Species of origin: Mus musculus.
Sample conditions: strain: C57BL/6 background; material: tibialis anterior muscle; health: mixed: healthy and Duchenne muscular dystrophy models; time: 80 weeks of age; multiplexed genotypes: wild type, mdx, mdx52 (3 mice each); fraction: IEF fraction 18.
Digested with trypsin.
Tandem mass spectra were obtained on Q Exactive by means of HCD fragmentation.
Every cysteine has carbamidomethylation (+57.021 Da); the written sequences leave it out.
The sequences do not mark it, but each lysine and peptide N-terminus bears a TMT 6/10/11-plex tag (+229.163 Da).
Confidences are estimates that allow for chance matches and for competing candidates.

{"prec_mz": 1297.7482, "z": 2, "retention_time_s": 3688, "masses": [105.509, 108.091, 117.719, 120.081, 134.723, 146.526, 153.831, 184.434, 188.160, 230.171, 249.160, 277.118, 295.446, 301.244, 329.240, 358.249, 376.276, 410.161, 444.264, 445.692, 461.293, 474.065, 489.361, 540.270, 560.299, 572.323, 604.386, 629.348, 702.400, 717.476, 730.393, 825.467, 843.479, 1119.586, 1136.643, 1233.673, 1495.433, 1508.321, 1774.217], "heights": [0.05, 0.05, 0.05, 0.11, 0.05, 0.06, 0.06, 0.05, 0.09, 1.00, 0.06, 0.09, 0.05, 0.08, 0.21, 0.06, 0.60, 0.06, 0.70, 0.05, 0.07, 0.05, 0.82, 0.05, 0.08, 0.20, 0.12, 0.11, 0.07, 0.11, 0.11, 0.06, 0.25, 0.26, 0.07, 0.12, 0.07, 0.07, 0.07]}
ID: VDQGTLFELILAANYLDIK - 99%
Mods: only the fixed ones
Chemical formula: C115[13C]8H198N24[15N]2O34
Monoisotopic mass: 2593.4773 Da
Error: +1.8 ppm
Share of listed intensity explained: 79%
Cleavages seen: 12 of 18
Species: Mus musculus
Measured neutral mass: 2593.482 Da
Residues whose order the peaks leave open: F7-E8, A12-Y15
Matched peaks:
  120.081 immonium F
  230.171 tag ion
  277.118 int(FE)
  301.244 a1
  329.240 b1
  376.276 y1
  444.264 b2
  489.361 y2
  572.323 b3
  604.386 y3
  629.348 b4
  702.400 a5
  717.476 y4
  730.393 b5
  825.467 b6-H2O
  843.479 b6
  1119.586 b8
  1136.643 y8